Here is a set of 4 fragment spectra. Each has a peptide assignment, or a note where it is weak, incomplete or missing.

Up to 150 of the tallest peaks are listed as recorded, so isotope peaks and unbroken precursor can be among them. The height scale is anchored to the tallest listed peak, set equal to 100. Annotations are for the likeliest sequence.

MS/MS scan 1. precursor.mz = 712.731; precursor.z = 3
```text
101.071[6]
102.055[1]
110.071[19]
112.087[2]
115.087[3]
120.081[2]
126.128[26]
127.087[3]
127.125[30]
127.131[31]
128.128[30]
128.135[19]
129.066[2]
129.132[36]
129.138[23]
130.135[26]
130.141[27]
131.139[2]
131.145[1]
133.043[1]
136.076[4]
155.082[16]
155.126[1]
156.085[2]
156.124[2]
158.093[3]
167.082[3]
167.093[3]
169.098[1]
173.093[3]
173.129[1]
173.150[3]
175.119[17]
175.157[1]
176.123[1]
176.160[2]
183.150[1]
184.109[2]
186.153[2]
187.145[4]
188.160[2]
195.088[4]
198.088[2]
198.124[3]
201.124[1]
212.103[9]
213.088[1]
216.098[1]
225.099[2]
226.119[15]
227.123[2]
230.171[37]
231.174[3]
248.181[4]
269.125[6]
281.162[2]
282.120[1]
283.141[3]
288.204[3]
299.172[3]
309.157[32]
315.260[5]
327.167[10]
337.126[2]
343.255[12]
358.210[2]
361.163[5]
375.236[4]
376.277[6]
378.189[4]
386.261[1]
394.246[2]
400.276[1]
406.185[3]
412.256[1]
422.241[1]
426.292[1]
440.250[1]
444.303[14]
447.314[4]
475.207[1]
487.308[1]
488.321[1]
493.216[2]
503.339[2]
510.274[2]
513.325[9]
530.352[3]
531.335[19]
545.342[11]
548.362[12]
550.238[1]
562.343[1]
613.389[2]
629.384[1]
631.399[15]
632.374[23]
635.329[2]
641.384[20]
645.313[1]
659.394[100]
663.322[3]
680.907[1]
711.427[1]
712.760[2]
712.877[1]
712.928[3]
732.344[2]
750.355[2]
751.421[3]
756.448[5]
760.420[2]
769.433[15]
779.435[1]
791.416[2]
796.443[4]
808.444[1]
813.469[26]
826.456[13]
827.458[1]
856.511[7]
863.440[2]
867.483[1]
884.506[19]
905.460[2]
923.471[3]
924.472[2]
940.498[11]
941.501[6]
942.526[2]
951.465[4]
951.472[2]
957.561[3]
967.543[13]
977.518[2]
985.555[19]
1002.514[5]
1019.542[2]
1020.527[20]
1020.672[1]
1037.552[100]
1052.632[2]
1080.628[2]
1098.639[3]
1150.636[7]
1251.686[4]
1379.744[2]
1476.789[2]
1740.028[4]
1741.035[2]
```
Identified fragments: y1 +R (175.119), y2 +L (288.204), y3 +S (375.236), y4 +L (488.321), y5 +G (545.342), y6 +S (632.374), y7 +H (769.433), y8 +G (826.456), y9 +N (940.498), y10 +P (1037.552), y11 +L (1150.636), y12 +T (1251.686), y14 +GA (1379.744), y15 +P (1476.789), b1 +(tmt)-L (343.255), b2 +T (444.303), b3 +S (531.335), b4 +Q (659.394), b5 +P (756.448), b6 +G (813.469), b7 +A (884.506), b8 +T (985.555), b9 +L (1098.639), y1-NH3 (158.093), y3-NH3 (358.210), y7-H2O (751.421), y8-H2O (808.444), y9-NH3 (923.471), y10-H2O (1019.542), y10-NH3 (1020.527), y10-H2O++ (510.274), b2-H2O (426.292), b3-H2O (513.325), b4-H2O (641.384), b6-NH3 (796.443), b7-NH3 (867.483), b8-H2O (967.543), b9-H2O (1080.628), a1 (315.260), a3 (503.339), a4 (631.399), a7 (856.511), a8 (957.561), internal PG-CO (127.087), internal GA (129.066), internal PG (155.082), internal GH-CO (167.093), internal AT (173.093), internal LS-CO (173.129), internal PN-CO (184.109), internal GH (195.088), internal SQ-H2O (198.088), internal QP-CO (198.124), internal LS (201.124), internal PN (212.103), internal SQ (216.098), internal HS (225.099), internal QP (226.119), internal PNG (269.125), internal GHS (282.120), internal QPG (283.141), internal PGAT (327.167), internal PNGH (406.185), internal PGATL (440.250), internal PNGHS (493.216), internal PNGHSG (550.238), imm. Q (101.071), imm. H (110.071), imm. R-NH3 (112.087), intact tag (230.171), reporter ion (126.128), reporter ion (127.125), reporter ion (127.131), reporter ion (128.128), reporter ion (128.135), reporter ion (129.132), reporter ion (129.138), reporter ion (130.135), reporter ion (130.141), reporter ion (131.139), reporter ion (131.145), internal PG 13C (156.085), y1 13C (176.123), internal QP 13C (227.123), intact tag 13C (231.174), y8 13C (827.458), y9-NH3 13C (924.472), y9 13C (941.501)
Top hit: (tmt)-LTSQPGATLPNGHSGLSLR via the M+1 peak
Probability: 0.99
Other possibilities: n/a
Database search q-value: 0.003

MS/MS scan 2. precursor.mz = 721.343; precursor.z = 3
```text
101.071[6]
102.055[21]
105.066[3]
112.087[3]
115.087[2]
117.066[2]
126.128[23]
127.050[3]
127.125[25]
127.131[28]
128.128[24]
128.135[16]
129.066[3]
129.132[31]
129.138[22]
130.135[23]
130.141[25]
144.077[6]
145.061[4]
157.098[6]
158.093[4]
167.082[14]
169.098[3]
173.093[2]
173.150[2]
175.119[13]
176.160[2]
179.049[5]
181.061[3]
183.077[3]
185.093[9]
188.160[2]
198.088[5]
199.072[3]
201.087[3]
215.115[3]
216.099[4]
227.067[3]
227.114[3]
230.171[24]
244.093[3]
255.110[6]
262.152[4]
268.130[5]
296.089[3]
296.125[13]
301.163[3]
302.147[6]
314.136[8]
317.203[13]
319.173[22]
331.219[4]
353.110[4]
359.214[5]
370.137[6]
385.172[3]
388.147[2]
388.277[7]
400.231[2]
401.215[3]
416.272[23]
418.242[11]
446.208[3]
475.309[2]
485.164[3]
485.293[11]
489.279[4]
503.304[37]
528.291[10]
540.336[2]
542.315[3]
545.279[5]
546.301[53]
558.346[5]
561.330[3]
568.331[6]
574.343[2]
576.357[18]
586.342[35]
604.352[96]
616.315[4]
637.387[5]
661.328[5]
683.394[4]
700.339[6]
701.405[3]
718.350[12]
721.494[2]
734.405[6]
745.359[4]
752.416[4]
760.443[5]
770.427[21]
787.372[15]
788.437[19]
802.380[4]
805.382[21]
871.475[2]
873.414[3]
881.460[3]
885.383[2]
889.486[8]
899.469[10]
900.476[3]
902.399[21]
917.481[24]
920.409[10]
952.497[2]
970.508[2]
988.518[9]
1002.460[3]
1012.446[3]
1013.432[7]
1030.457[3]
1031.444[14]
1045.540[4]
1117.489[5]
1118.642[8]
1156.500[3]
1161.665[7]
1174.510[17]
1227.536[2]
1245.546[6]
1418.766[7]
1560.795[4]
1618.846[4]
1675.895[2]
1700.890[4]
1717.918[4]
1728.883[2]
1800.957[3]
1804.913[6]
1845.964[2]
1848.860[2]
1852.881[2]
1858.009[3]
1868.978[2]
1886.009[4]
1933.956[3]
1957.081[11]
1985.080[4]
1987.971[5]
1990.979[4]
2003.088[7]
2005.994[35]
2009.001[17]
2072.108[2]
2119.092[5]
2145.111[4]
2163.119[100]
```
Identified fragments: y1 +R (175.119), y2 +S (262.152), y3 +G (319.173), y4 +V (418.242), y5 +A (489.279), y6 +G (546.301), y7 +D (661.328), y8 +G (718.350), y9 +S (805.382), y10 +D(-h2o) (902.399), y11 +Q (1030.457), y12 +S (1117.489), y13 +G (1174.510), y14 +A (1245.546), b1 +(tmt)-S (317.203), b2 +V (416.272), b3 +S (503.304), b4 +T (604.352), b5 +P (701.405), b6 +S (788.437), b7 +E (917.481), b8 +A (988.518), b9 +G (1045.540), y1-NH3 (158.093), y3-H2O (301.163), y3-NH3 (302.147), y4-H2O (400.231), y4-NH3 (401.215), y6-H2O (528.291), y8-H2O (700.339), y9-H2O (787.372), y11-H2O (1012.446), y11-NH3 (1013.432), y13-H2O (1156.500), y14-H2O (1227.536), b3-H2O (485.293), b4-H2O (586.342), b5-H2O (683.394), b6-H2O (770.427), b7-H2O (899.469), b8-H2O (970.508), a2 (388.277), a3 (475.309), a4 (576.357), a6 (760.443), a7 (889.486), internal GS-CO (117.066), internal GS-H2O (127.050), internal AG (129.066), internal GS (145.061), internal VG (157.098), internal PS-H2O (167.082), internal EA-CO (173.093), internal EA-H2O (183.077), internal PS (185.093), internal SQ-H2O (198.088), internal EA (201.087), internal SQ (216.099), internal DGA (244.093), internal PSE-H2O (296.125), internal PSE (314.136), internal GSQD(-h2o) (370.137), internal PSEA (385.172), imm. Q (101.071), imm. E (102.055), imm. R-NH3 (112.087), intact tag (230.171), reporter ion (126.128), reporter ion (127.125), reporter ion (127.131), reporter ion (128.128), reporter ion (128.135), reporter ion (129.132), reporter ion (129.138), reporter ion (130.135), reporter ion (130.141), b7-H2O 13C (900.476)
Top hit: (tmt)-SVSTPSEAGSQD(-h2o)SGDGAVGSR
Probability: 0.80
Other possibilities: n/a

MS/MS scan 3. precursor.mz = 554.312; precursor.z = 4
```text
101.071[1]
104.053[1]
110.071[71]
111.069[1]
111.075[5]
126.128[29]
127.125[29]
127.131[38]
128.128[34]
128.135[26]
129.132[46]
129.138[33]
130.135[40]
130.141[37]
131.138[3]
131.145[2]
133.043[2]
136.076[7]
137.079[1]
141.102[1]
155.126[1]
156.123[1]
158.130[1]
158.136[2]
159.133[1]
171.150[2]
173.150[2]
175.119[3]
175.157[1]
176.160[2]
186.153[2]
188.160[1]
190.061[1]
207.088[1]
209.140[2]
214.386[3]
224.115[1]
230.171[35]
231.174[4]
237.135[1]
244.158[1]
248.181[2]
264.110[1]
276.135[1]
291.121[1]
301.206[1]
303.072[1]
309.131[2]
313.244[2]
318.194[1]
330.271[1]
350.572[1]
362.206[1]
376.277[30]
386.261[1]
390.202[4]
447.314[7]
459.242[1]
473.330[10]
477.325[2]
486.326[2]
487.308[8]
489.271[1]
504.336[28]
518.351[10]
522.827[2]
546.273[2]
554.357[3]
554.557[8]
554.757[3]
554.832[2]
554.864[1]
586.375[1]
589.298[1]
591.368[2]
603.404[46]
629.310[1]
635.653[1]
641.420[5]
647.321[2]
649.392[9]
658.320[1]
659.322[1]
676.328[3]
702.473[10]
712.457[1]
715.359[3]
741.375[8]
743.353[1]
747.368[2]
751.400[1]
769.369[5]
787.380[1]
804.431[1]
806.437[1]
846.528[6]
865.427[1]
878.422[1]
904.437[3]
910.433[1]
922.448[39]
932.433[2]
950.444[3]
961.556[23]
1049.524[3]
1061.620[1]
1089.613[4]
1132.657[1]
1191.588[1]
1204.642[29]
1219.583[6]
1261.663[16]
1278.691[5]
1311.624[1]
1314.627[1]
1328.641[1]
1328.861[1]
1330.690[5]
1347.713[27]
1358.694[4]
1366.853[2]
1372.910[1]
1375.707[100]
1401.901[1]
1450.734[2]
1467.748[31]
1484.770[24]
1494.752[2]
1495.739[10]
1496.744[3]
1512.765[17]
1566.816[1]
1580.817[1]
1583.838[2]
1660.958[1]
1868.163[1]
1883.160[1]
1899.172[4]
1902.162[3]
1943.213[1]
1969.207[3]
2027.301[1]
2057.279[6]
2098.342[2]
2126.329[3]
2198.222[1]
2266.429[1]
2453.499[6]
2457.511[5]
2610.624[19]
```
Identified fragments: y1 +K(tmt) (376.277), y2 +Q (504.336), y3 +V (603.404), y4 +V (702.473), b1 +(tmt)-C(cam) (390.202), b2 +V (489.271), b3 +K(tmt) (846.528), b4 +D (961.556), b5 +Q (1089.613), b6 +N(deam) (1204.642), b7 +G (1261.663), b8 +N (1375.707), b9 +H (1512.765), y2-H2O (486.326), y2-NH3 (487.308), y2-NH3++ (244.158), y3-NH3 (586.375), b9-H2O (1494.752), b9-NH3 (1495.739), a1 (362.206), a5 (1061.620), a8 (1347.713), a9 (1484.770), internal HV-CO (209.140), internal HV (237.135), internal GNH (309.131), imm. Q (101.071), imm. H (110.071), imm. C(cam) (133.043), intact tag (230.171), reporter ion (126.128), reporter ion (127.125), reporter ion (127.131), reporter ion (128.128), reporter ion (128.135), reporter ion (129.132), reporter ion (129.138), reporter ion (130.135), reporter ion (130.141), reporter ion (131.138), reporter ion (131.145), imm. H 13C (111.075), intact tag 13C (231.174), b9-NH3 13C (1496.744)
Top hit: (tmt)-C(cam)VK(tmt)DQN(deam)GNHVVQK(tmt)
Probability: 0.98
Other possibilities: n/a
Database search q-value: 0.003

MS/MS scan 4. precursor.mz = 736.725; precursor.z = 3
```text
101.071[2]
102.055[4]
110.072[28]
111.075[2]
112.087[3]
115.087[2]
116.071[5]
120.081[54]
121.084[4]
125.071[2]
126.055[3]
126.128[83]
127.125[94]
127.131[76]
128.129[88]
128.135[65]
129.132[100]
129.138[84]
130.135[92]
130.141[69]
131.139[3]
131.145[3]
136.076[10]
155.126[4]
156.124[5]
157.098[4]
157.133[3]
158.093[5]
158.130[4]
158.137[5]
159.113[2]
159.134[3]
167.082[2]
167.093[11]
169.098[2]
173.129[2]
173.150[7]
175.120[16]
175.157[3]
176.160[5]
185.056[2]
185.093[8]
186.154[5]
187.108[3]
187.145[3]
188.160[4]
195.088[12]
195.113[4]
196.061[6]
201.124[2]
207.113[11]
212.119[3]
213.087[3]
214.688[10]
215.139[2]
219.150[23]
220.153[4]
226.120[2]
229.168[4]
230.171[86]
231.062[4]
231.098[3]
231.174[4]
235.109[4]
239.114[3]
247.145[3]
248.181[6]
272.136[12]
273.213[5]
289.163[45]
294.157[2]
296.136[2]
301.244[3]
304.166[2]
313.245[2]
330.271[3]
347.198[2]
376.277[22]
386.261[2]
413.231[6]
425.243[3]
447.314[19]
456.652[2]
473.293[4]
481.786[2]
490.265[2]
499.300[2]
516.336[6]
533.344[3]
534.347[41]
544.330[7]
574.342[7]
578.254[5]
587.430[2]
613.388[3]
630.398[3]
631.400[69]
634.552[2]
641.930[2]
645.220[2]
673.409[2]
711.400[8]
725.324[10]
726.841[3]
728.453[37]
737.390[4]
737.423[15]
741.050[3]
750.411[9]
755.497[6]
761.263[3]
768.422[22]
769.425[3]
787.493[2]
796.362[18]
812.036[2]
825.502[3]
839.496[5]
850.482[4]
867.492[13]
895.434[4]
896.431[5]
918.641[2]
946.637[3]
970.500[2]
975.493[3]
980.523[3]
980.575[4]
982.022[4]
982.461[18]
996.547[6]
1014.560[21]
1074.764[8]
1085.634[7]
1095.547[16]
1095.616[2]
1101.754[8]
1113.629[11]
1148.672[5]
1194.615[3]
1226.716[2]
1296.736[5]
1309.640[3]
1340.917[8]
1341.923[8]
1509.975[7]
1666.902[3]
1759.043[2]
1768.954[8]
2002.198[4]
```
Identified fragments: y1 +R (175.120), y2 +N (289.163), y5 +SSD (578.254), y6 +F (725.324), y7 +A (796.362), y8 +V (895.434), y9 +S (982.461), y10 +L (1095.547), y11 +V (1194.615), y12 +D (1309.640), y13 +K(tmt) (1666.902), b2 +FV (247.145), b3 +G (304.166), b7 (1014.560), b8 +V (1113.629), b9 +L (1226.716), y1-NH3 (158.093), y2-NH3 (272.136), b7-H2O (996.547), b8-H2O (1095.616), b14-H2O++ (850.482), a2 (219.150), a8 (1085.634), internal VGH (294.157), internal GHT (296.136), internal TK(tmt)D (574.342), internal TK(tmt)DV (673.409), internal HTK(tmt)D (711.400), imm. H (110.072), imm. R-NH3 (112.087), imm. F (120.081), intact tag (230.171), reporter ion (126.128), reporter ion (127.125), reporter ion (127.131), reporter ion (128.129), reporter ion (128.135), reporter ion (129.132), reporter ion (129.138), reporter ion (130.135), reporter ion (130.141), reporter ion (131.139), reporter ion (131.145), imm. H 13C (111.075), imm. F 13C (121.084), a2 13C (220.153), intact tag 13C (231.174)
Top hit: FVGHTK(tmt)DVLSVAFSSDNR
Probability: 0.99
Other possibilities: n/a
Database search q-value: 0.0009

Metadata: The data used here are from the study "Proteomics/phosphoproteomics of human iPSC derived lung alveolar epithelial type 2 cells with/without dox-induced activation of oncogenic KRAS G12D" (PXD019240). The analysed material came from Homo sapiens. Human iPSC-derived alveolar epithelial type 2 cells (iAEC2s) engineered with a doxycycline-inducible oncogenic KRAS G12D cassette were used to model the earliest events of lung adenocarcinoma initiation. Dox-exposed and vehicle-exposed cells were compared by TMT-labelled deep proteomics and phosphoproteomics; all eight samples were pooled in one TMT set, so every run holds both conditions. Proteolysis was carried out with trypsin. Mass spectrometer: Q Exactive HF-X. Peaks come from MaxQuant's processed lists, in which most multiply charged fragments are given as 1+.